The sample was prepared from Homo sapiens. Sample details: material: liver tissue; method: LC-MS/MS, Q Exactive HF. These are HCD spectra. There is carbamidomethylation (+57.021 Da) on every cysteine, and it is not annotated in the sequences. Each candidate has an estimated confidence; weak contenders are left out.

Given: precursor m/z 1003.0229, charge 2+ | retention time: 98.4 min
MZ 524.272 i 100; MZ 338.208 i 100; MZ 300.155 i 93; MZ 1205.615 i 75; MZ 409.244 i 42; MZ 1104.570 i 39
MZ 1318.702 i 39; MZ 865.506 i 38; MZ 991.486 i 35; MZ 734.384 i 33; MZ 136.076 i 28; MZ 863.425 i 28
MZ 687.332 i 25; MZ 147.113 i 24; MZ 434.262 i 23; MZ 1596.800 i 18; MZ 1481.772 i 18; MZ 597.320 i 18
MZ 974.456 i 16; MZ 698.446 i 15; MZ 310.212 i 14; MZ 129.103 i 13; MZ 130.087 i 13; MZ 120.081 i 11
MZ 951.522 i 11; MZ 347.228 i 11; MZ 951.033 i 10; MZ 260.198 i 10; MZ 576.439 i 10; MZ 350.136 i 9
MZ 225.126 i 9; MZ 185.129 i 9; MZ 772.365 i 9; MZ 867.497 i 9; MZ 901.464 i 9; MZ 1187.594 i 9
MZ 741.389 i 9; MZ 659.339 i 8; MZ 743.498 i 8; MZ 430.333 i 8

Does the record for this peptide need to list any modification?
Yes, it bears cyclisation to pyroglutamate on the N-terminus.

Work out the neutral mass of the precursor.
The neutral mass is 2004.031 Da, from (m/z − 1.00728) × 2.

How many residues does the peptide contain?
17 amino acid residues.

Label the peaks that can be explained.
147.113: y1, 260.198: y2, 347.228: y3, 434.262: y4, 597.320: y5, 734.384: y6, 863.425: y7, 991.486: y8, 1104.570: y9, 1205.615: y10, 1318.702: y11, 1481.772: y12, 741.389: y12^2, 1596.800: y13, 225.126: b2, 338.208: b3, 409.244: b4, 524.272: b5, 687.332: b6, 901.464: b8, 129.103: y1-H2O, 130.087: y1-NH3, 974.456: y8-NH3, 1187.594: y10-H2O, 310.212: a3, 659.339: a6, 185.129: internal LA, 300.155: internal LAD, 350.136: internal ADY, 136.076: imm. Y

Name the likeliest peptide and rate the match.
(pyro)-QILADYLTLQEHYSSLK
How sure: firm, 99%

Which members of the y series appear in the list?
y1, y2, y3, y4, y5, y6, y7, y8, y9, y10, y11, y12 and y13.

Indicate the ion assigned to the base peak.
The m/z 524.272 peak is b5, meaning the first 5 residues (QILAD), charge 1+.

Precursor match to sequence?
Calculated m/z 1003.0175 implies an error of +5.4 ppm.